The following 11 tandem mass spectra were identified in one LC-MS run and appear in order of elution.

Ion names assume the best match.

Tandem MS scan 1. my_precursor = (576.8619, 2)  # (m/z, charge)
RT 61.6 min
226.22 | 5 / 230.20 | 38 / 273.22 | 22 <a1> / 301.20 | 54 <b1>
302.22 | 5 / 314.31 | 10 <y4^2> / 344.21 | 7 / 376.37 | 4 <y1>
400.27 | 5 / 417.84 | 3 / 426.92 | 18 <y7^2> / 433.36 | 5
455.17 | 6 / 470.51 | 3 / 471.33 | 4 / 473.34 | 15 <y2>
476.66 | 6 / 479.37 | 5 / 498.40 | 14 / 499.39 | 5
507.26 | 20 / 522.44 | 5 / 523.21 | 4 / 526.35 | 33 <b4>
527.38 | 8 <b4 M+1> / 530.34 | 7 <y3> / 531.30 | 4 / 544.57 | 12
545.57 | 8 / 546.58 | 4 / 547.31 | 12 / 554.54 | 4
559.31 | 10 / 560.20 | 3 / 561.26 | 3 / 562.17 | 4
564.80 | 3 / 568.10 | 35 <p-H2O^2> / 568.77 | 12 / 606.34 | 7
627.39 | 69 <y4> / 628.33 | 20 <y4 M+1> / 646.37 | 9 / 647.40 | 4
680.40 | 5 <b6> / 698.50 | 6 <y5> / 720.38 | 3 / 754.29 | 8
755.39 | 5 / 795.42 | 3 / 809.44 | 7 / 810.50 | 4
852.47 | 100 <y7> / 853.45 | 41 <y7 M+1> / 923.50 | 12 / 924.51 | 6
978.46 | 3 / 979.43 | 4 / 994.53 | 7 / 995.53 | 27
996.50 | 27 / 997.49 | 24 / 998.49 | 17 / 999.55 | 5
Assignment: [+229.1629]-APGAPGPK[+229.1629]
How sure: 99%
Calculated mass: 1151.7068 Da; Bond coverage: 6 of 7

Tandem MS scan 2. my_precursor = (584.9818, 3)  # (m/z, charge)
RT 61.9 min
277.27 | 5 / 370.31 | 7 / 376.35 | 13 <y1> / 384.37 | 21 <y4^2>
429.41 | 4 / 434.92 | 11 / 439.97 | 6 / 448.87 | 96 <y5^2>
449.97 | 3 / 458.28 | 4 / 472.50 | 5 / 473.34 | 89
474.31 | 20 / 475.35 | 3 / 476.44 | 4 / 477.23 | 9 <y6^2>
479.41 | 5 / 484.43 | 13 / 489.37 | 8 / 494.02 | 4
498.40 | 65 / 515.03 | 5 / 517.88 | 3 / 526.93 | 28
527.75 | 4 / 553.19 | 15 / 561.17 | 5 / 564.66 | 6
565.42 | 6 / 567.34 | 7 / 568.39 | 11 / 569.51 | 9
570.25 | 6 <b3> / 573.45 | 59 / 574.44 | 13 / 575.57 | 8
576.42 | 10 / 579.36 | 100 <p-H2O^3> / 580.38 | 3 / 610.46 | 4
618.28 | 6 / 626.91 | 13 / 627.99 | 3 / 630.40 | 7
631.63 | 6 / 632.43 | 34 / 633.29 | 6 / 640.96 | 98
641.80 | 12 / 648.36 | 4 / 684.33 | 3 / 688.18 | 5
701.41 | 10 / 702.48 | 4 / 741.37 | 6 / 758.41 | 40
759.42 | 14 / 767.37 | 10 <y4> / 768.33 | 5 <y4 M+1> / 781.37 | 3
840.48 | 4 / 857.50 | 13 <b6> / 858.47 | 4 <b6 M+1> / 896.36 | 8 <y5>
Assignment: [+229.1629]-NIIVMGEM[+15.9949]EDK[+229.1629]
How sure: 90%
Calculated mass: 1751.9203 Da; Bond coverage: 5 of 10

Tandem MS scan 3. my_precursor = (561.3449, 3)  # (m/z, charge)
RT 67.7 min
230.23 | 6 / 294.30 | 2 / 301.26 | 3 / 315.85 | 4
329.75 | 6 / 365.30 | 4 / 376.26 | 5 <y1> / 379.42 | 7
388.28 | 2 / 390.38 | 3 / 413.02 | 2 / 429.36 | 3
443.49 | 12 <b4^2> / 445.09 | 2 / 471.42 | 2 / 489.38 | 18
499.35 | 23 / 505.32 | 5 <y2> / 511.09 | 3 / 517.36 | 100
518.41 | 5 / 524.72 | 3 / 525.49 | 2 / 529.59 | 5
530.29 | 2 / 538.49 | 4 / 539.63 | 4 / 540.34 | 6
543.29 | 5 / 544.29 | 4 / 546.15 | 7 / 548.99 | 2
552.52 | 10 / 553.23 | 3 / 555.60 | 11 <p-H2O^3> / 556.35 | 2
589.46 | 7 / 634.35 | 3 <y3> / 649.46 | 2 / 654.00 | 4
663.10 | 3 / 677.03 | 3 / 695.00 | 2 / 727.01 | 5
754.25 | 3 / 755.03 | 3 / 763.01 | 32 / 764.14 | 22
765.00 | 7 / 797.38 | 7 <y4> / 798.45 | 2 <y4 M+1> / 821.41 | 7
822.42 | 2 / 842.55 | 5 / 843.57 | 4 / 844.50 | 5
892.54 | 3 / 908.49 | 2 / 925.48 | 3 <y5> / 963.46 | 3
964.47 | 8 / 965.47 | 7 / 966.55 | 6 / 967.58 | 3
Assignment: [+229.1629]-K[+229.1629]AVQYEEK[+229.1629]
How sure: 90%
Calculated mass: 1681.0019 Da; Bond coverage: 5 of 7

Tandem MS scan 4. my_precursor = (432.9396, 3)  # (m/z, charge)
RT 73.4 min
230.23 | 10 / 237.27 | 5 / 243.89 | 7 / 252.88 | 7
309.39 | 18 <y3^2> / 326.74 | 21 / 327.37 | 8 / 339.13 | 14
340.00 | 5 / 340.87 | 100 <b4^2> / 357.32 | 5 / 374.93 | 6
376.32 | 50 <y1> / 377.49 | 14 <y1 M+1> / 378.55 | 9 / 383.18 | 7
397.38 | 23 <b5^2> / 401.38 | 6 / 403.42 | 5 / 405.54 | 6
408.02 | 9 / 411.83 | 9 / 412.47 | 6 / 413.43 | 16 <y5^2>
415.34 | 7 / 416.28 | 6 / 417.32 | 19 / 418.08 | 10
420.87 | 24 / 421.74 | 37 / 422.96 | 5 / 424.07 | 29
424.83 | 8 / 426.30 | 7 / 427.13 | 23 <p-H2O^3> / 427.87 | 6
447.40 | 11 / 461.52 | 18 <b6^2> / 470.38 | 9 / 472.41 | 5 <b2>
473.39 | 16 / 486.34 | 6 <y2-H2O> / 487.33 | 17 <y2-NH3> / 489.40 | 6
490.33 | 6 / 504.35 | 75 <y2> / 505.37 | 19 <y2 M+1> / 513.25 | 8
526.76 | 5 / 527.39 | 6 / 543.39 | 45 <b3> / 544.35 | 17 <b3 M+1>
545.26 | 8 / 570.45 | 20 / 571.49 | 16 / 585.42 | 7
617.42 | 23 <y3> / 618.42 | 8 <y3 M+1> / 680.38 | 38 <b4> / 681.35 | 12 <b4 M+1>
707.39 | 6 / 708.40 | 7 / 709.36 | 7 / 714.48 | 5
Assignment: [+229.1629]-ELAHIQK[+229.1629]
How sure: 95%
Calculated mass: 1295.7967 Da; Bond coverage: 5 of 6

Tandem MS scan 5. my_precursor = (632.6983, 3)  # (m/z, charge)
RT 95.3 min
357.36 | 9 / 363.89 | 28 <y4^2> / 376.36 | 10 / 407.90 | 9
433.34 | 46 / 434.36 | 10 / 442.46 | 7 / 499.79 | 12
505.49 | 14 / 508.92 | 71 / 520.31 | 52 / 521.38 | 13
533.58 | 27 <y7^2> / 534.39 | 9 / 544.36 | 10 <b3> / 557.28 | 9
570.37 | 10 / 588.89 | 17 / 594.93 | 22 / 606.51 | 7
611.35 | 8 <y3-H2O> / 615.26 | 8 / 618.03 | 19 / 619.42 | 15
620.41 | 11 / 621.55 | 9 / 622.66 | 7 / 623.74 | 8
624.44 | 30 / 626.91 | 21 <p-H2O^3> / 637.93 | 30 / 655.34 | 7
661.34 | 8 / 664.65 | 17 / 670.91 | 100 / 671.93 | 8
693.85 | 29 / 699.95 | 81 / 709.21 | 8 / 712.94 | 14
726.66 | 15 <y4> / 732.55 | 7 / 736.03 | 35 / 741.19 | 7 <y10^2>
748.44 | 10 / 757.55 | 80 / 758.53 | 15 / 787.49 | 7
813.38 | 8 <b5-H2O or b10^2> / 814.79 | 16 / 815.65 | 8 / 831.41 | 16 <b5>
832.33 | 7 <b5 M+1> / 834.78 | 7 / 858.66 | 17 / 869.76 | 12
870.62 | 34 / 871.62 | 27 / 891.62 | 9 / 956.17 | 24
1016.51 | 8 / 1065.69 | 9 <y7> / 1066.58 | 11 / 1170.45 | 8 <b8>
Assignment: [+229.1629]-GEQWTPIEPK[+229.1629]PR
How sure: 85%
Calculated mass: 1895.0671 Da; Bond coverage: 4 of 11

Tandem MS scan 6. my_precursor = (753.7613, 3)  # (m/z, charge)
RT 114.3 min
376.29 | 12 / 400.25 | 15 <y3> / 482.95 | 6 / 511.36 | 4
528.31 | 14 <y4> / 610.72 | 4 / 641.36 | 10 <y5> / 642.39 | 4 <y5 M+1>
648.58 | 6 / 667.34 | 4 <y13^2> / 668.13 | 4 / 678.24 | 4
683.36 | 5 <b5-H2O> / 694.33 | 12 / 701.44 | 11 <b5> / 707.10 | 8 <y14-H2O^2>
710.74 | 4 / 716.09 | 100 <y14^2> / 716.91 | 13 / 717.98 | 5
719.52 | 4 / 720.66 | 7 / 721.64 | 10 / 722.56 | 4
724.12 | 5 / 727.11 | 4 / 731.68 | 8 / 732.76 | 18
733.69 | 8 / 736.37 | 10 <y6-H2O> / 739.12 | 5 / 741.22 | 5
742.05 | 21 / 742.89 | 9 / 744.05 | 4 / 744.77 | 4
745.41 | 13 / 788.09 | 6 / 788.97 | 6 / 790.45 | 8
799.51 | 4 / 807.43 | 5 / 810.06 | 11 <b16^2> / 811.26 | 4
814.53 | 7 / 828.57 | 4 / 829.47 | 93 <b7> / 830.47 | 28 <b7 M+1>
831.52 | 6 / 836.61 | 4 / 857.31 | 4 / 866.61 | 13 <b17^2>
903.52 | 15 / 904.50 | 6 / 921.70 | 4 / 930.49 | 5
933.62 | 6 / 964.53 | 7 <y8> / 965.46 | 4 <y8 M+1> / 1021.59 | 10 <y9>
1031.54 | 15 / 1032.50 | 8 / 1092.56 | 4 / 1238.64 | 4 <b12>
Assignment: [+229.1629]-AISEAGAPPGSAGPLLLQPQR
How sure: 90%
Calculated mass: 2258.2586 Da; Bond coverage: 8 of 20

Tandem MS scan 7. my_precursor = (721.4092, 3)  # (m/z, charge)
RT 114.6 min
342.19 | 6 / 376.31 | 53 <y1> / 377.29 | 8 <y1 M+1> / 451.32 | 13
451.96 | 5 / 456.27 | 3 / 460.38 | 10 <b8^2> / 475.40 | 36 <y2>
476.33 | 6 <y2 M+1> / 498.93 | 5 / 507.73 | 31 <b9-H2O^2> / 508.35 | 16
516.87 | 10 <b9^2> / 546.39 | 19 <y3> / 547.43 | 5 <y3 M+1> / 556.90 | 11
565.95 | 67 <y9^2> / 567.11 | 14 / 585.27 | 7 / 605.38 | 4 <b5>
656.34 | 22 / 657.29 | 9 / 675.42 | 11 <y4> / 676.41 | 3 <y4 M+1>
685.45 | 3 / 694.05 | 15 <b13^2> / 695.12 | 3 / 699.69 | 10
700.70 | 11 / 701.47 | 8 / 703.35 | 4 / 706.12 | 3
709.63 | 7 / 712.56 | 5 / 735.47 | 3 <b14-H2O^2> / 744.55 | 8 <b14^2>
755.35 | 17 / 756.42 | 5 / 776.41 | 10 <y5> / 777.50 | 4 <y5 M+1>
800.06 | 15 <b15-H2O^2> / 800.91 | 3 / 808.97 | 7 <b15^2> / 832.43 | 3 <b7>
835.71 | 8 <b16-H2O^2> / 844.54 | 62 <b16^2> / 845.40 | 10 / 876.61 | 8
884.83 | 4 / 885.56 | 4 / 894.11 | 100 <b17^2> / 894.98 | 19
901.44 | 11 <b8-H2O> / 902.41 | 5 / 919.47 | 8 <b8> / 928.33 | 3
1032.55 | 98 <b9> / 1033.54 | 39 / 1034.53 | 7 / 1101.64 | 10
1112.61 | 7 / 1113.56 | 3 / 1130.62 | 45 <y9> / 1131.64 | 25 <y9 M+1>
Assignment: [+229.1629]-GSSGSLNSIPSGLTEAVK[+229.1629]
How sure: 99%
Calculated mass: 2161.1996 Da; Bond coverage: 9 of 17

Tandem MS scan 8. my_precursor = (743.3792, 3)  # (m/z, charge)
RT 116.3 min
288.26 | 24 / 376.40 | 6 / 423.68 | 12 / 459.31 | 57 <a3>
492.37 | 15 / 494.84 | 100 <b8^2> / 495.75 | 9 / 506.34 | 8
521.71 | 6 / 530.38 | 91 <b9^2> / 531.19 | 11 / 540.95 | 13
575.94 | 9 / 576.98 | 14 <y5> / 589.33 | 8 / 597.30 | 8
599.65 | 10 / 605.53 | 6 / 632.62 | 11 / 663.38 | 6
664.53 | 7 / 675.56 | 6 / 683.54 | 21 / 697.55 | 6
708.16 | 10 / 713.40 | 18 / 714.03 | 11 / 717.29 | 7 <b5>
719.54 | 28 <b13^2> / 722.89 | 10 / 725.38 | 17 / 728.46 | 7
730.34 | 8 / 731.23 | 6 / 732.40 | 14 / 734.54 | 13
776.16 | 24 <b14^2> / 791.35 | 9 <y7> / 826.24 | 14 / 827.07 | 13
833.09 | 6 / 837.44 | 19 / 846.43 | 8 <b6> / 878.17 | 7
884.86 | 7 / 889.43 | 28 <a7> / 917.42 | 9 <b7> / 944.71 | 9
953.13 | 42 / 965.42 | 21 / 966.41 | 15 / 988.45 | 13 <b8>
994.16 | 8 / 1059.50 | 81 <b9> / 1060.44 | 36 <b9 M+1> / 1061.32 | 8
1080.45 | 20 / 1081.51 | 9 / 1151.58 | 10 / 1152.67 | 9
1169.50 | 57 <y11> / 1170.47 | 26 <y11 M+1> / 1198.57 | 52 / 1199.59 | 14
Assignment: [+229.1629]-VGTTEEAAAPPALLTDEQDA
How sure: 90%
Calculated mass: 2227.1059 Da; Bond coverage: 8 of 19

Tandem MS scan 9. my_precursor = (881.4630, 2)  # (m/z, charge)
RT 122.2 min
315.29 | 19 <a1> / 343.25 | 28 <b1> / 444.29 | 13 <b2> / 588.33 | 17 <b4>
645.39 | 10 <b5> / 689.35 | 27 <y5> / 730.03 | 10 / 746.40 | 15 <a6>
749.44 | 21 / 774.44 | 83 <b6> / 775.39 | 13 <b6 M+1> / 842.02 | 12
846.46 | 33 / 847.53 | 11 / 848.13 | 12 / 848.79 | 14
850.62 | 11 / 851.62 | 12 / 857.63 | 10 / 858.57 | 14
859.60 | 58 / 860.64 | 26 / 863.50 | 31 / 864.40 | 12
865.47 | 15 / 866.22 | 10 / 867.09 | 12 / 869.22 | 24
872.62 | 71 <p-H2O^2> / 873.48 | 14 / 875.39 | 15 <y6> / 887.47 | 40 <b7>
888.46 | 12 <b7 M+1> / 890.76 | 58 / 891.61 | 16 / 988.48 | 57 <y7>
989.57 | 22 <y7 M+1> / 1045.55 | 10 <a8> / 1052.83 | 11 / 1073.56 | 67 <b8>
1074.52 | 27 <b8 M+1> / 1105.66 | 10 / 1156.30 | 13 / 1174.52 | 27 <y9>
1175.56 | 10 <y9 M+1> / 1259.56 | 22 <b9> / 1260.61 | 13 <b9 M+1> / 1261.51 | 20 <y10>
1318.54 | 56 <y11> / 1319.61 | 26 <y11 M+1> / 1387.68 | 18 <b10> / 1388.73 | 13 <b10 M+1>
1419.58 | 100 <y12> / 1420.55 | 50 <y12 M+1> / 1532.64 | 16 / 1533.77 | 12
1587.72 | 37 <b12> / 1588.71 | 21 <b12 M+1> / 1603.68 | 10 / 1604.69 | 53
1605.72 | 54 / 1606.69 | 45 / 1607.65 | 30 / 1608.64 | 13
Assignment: [+229.1629]-LTGSGELWWQAER
How sure: 99%
Calculated mass: 1760.9049 Da; Bond coverage: 11 of 12

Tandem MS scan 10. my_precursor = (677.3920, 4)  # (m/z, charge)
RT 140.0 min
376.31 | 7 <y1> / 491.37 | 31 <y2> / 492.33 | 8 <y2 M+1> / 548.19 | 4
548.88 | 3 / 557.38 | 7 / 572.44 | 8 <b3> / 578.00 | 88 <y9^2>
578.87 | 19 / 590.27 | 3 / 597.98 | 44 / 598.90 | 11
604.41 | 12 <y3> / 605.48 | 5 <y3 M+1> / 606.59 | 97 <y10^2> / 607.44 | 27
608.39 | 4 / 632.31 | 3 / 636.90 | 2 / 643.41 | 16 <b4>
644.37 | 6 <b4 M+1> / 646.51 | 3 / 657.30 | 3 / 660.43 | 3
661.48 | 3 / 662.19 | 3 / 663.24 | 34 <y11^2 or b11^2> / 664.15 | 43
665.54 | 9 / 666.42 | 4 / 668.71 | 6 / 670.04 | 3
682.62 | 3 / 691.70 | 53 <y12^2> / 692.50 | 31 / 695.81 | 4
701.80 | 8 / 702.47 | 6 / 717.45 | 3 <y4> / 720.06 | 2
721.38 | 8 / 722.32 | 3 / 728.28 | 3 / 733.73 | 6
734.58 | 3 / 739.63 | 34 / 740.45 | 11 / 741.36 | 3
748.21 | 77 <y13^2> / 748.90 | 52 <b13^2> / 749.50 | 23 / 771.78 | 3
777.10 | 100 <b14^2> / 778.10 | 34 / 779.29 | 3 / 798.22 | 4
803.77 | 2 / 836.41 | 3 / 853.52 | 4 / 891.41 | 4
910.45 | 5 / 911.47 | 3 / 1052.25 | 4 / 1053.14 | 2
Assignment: [+229.1629]-TQIAPGSQTVLGIGPGPADLIDK[+229.1629]
How sure: 99%
Calculated mass: 2705.5369 Da; Bond coverage: 10 of 22

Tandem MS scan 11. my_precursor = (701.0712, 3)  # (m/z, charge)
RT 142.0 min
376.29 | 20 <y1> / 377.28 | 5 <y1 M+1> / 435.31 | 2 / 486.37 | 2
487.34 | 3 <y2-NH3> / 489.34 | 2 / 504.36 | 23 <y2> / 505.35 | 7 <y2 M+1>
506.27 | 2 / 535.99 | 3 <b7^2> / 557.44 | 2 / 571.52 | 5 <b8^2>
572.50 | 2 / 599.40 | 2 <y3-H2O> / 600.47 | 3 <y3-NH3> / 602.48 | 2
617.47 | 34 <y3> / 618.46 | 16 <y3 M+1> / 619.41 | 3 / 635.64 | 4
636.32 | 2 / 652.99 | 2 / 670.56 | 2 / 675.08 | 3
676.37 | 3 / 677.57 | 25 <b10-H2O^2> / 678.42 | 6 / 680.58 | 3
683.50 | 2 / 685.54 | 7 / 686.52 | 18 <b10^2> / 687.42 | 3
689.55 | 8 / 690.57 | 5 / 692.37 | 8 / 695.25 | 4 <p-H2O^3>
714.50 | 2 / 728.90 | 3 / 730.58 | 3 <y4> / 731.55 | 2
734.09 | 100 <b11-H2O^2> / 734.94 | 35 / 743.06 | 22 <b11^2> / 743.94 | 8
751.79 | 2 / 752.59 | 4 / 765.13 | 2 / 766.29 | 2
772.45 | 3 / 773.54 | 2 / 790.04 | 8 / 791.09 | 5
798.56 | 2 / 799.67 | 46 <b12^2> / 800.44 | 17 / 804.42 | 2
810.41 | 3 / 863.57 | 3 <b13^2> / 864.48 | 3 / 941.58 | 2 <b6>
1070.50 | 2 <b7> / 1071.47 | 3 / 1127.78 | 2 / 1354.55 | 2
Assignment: [+229.1629]-VDLPTWEAETIIQK[+229.1629]
How sure: 99%
Calculated mass: 2100.1873 Da; Bond coverage: 7 of 13

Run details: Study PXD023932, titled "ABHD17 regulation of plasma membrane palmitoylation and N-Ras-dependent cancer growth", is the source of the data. Species sampled: Homo sapiens. The sample: strain: OCI-AML3; material: cells. The digesting enzyme was trypsin. Fragmentation technique: CID. Expect fragment mass errors of up to 0.5 m/z.